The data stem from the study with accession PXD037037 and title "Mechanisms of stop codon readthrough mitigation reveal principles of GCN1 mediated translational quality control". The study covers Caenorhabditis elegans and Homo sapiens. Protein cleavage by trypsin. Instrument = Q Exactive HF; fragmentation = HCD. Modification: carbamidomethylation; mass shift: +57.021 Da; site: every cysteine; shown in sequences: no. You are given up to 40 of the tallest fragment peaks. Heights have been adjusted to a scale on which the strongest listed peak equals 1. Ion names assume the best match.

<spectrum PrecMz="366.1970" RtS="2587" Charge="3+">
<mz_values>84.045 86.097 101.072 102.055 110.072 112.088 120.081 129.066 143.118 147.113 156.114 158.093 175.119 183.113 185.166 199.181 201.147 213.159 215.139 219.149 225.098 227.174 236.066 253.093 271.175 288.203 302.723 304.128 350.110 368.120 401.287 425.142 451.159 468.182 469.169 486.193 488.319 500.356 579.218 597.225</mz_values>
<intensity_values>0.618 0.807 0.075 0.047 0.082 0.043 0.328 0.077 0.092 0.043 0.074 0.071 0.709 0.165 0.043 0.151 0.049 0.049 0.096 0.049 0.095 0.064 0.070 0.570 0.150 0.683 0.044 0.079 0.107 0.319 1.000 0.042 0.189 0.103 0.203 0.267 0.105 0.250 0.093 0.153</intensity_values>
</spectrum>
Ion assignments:
175.119 y1
288.203 y2
401.287 y3
201.147 y3^2+
500.356 y4
253.093 b2
368.120 b3
469.169 b4
597.225 b5
158.093 y1-NH3
271.175 y2-NH3
350.110 b3-H2O
451.159 b4-H2O
579.218 b5-H2O
225.098 a2
185.166 internal VL-CO
199.181 internal LI-CO
213.159 internal VL
227.174 internal LI
84.045 imm Q-NH3
86.097 imm L/I
101.072 imm Q
110.072 imm H
112.088 imm R-NH3
Candidate: DHDTQVLIR
Conf.: confident, 99%
Alternative assignments: -
Mods: none; Formula: C46H77N15O16; Theoretical neutral mass: 1095.5673 Da; Mass error: +1.7 ppm; Bond coverage: 7 of 8; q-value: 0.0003; Protein: L-type lectin-like domain-containing protein (ile-2, Q22170); Residues: 204-212; Organism: Caenorhabditis elegans; Neutral mass: 1095.569 Da